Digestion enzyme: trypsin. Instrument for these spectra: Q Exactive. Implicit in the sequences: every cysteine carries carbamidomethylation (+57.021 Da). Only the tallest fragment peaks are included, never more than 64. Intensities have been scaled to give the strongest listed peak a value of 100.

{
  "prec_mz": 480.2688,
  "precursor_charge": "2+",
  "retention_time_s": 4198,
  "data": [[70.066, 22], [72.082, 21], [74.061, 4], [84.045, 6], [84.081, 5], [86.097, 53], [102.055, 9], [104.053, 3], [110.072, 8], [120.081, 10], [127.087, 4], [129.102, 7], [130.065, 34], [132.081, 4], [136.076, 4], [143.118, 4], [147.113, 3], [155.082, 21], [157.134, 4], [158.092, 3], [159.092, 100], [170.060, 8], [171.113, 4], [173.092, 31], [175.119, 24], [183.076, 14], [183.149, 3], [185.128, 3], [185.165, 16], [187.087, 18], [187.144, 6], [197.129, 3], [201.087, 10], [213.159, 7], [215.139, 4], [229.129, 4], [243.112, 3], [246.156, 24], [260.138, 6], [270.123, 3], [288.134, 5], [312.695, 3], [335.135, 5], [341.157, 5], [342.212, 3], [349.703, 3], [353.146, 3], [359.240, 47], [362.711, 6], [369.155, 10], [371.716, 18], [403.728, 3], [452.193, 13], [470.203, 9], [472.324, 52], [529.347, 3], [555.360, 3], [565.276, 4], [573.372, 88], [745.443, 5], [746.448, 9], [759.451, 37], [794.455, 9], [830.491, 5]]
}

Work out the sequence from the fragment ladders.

With a charge of 2+, the precursor at m/z 480.2688 amounts to 958.523 Da as a neutral molecule.

y ladder from the C-terminus, baseline water + proton = 19.018:
y1 175.119: +156.101 = R
y2 246.156: +71.037 = A
y3 359.240: +113.084 = L/I
y4 472.324: +113.084 = L/I
y5 573.372: +101.048 = T
y6 759.451: +186.079 = W
y7 830.491: +71.040 = A
MH+ - last y ion: 129.04 = E

The peptide comes out as EAWTLLAR, calculated mass 958.524 Da. Telling L from I takes more than these masses.

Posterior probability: 99%
Fragment assignments: 74.061 is immonium T, 84.045 is immonium E-18, 86.097 is immonium L/I, 102.055 is a1, 157.134 is int. LA-28, 158.092 is y1-17, 159.092 is immonium W, 173.092 is a2, 175.119 is y1, 183.076 is b2-18, 185.128 is int. LA, 187.144 is int. TL-28, 197.129 is int. TL-18, 201.087 is b2, 215.139 is int. TL, 229.129 is y2-17, 246.156 is y2, 260.138 is int. WT-28, 270.123 is int. WT-18, 288.134 is int. WT, 342.212 is y3-17, 359.240 is y3, 369.155 is b3-18, 371.716 is y6-17^2+, 470.203 is b4-18, 472.324 is y4, 555.360 is y5-18, 573.372 is y5, 759.451 is y6, 830.491 is y7